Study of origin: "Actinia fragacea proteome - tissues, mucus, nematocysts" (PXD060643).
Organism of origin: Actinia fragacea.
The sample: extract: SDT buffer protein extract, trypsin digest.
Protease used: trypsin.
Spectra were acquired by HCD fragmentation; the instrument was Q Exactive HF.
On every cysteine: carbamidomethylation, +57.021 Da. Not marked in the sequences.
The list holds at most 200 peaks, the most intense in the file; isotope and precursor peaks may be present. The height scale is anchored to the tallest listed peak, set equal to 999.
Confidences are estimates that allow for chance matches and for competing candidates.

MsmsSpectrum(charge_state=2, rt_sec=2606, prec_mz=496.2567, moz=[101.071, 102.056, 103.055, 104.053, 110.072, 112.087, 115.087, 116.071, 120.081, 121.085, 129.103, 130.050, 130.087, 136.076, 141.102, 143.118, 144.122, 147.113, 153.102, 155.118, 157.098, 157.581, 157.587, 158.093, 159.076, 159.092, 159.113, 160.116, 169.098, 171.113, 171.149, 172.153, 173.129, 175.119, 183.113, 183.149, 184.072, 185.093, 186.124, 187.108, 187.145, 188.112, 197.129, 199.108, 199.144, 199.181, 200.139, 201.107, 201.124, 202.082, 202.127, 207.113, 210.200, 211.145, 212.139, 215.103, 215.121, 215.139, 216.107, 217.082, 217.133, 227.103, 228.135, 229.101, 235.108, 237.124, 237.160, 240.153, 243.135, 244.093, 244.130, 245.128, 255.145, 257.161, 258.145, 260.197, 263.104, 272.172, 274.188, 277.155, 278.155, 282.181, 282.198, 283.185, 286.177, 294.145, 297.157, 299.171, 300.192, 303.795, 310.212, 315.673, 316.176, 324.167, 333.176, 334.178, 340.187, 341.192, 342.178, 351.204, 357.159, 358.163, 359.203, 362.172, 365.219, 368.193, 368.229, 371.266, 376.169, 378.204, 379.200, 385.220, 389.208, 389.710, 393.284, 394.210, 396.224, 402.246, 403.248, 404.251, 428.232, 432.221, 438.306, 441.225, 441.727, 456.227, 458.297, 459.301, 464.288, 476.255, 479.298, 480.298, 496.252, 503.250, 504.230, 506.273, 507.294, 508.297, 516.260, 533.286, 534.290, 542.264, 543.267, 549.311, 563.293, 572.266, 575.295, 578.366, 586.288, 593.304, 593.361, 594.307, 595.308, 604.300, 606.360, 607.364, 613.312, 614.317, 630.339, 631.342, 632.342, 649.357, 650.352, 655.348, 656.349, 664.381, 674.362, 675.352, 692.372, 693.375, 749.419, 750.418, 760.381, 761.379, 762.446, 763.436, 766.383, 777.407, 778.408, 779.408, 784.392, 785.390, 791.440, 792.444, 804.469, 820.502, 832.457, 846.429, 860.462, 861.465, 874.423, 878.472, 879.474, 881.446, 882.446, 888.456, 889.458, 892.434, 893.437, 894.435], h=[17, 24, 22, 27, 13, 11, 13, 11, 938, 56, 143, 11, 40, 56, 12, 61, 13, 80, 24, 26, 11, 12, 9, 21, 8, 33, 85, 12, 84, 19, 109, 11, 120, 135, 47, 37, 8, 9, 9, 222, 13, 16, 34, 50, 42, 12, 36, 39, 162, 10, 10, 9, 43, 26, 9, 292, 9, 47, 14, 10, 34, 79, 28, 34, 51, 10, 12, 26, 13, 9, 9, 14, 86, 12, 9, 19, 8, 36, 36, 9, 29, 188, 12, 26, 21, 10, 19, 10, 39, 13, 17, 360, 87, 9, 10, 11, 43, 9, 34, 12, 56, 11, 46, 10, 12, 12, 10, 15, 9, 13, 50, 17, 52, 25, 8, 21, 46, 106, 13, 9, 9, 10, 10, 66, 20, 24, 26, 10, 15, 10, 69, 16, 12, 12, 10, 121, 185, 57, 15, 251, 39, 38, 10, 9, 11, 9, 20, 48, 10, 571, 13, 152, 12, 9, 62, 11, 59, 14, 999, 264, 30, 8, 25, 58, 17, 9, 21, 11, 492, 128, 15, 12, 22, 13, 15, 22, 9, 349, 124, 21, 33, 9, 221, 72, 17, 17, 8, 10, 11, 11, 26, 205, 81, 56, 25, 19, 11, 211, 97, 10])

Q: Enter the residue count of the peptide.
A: 8 residues in total.

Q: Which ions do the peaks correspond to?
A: {"175.12": "y1 +R", "274.19": "y2 +V", "402.25": "y3 +Q", "533.29": "y4 +M", "630.34": "y5 +P", "315.67": "y5^2", "777.41": "y6 +F", "389.21": "y6^2", "892.43": "y7 +D", "215.10": "b2 +VD", "362.17": "b3 +F", "158.09": "y1-NH3", "257.16": "y2-NH3", "385.22": "y3-NH3", "516.26": "y4-NH3", "613.31": "y5-NH3", "760.38": "y6-NH3", "874.42": "y7-H2O", "187.11": "a2", "334.18": "a3", "496.25": "precursor^2", "200.14": "internal-QV-CO", "201.11": "internal-PM-CO", "217.13": "internal-FP-CO", "228.14": "internal-QV", "229.10": "internal-PM", "235.11": "internal-DF-CO", "245.13": "internal-FP", "263.10": "internal-DF", "357.16": "internal-PMQ", "376.17": "internal-FPM", "456.23": "internal-PMQV", "504.23": "internal-FPMQ", "101.07": "Q immonium", "104.05": "M immonium", "112.09": "R-NH3 immonium", "120.08": "F immonium", "121.09": "F immonium 13C", "188.11": "a2 13C", "216.11": "b2 13C", "316.18": "y5^2 13C", "358.16": "internal-PMQ 13C", "389.71": "y6^2 13C", "403.25": "y3 13C", "534.29": "y4 13C", "614.32": "y5-NH3 13C", "631.34": "y5 13C", "632.34": "y5 13C2", "761.38": "y6-NH3 13C", "778.41": "y6 13C", "779.41": "y6 13C2", "893.44": "y7 13C", "894.44": "y7 13C2"}

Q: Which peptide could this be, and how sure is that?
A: VDFPMQVR
Confidence: 99%

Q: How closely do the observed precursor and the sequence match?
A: The deviation from the calculated m/z of 496.2551 is +3.2 ppm.

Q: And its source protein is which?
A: Uncharacterized protein LOC116300933 (LOC116300933, A0A6P8IGG1, Actinia tenebrosa), residues 213 to 220.